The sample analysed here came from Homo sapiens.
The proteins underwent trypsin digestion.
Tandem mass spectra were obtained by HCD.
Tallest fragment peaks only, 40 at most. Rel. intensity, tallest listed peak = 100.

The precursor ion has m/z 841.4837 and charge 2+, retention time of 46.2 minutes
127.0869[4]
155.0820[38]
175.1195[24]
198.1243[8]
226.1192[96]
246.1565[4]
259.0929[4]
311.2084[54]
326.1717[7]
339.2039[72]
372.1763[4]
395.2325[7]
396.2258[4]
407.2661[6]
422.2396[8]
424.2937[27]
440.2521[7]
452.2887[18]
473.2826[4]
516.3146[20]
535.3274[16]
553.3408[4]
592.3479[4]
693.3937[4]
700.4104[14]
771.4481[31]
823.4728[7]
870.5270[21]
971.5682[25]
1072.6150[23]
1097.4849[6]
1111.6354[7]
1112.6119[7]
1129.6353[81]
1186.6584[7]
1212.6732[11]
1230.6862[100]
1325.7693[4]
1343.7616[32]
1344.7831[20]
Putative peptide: PGALLTGTTVANLQVAR
Posterior probability: 0.99
Elemental formula: C73H128N22O23 | Cleavages seen: 13 of 16 | Protein's organism: Homo sapiens | Residues the ladder does not order: P1-G2, N12-L13, Q14-V15
Ions assigned: 175.1195: y1, 246.1565: y2, 473.2826: y4, 700.4104: y6, 771.4481: y7, 870.5270: y8, 971.5682: y9, 1072.6150: y10, 1129.6353: y11, 1230.6862: y12, 1343.7616: y13, 155.0820: b2, 226.1192: b3, 339.2039: b4, 452.2887: b5, 553.3408: b6, 1111.6354: y11-H2O, 1112.6119: y11-NH3, 1212.6732: y12-H2O, 1325.7693: y13-H2O, 535.3274: b6-H2O, 592.3479: b7-H2O, 693.3937: b8-H2O, 127.0869: a2, 198.1243: a3, 311.2084: a4, 424.2937: a5